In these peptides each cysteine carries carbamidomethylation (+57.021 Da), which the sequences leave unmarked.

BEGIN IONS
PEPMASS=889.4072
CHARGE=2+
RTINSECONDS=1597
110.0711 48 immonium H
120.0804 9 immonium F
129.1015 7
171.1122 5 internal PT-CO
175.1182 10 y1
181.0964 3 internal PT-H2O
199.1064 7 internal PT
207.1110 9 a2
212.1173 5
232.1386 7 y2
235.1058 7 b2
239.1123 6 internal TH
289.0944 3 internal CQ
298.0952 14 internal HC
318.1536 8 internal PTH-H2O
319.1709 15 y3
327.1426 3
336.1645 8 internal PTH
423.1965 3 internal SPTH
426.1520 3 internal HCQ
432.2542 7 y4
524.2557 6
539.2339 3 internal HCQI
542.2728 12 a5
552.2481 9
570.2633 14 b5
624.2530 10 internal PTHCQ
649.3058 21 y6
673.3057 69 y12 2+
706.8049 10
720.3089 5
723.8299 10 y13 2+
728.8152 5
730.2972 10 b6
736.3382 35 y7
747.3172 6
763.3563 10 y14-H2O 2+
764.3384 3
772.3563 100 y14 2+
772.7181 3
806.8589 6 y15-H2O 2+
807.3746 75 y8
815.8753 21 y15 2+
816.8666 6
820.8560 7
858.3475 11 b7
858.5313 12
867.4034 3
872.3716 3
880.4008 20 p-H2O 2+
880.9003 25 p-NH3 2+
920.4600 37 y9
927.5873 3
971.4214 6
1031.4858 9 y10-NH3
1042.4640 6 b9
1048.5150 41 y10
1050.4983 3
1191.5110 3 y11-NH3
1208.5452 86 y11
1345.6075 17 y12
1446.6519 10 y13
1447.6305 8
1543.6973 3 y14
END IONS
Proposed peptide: FSPTHCQIASGCLSGR (0.99)
Modified residues: only the fixed ones
Elemental formula: C73H116N24O24S2
Mass error: -2.1 ppm
Protein match: DDB1- and CUL4-associated factor 10 (DCAF10, Q5QP82)
Taxon: Homo sapiens
Precursor neutral mass: 1776.800 Da

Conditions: Species: Homo sapiens. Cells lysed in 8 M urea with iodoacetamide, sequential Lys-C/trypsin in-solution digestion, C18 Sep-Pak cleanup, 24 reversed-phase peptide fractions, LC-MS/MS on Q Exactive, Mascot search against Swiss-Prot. The sample: run type: fraction series; strain: MHCC97H; material: cells; health: hepatocellular carcinoma; method: Q Exactive, data-dependent LC-MS/MS. The technique used to fragment the peptides was HCD.